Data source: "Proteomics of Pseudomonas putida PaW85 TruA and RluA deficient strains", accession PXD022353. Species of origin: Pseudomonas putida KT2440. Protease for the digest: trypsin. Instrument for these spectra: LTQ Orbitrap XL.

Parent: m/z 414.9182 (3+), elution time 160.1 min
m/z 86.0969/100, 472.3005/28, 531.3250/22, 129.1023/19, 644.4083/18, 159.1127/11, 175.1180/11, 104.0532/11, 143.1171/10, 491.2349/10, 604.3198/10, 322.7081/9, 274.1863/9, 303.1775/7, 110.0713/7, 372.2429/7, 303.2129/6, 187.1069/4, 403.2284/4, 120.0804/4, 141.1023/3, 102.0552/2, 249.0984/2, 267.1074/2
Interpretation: EGILSVIKEVR, probability 99%
Formula: C55H99N15O17
Precursor mass error: -1.3 ppm
Matched intensity: 71%
Bond coverage: 7 of 10
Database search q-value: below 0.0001
Observed mass: 1241.733 Da
Order not shown by the fragments: E1-I3, L4-S5
Fragment assignments: imm(L/I) 86.10, y8 2+ 472.30, y4 531.33, y5 644.41, internal SV-CO 159.11, y1 175.12, y5 2+ 322.71, y2 274.19, y6 2+ 372.24, internal SV 187.11, y3 403.23, a1 102.06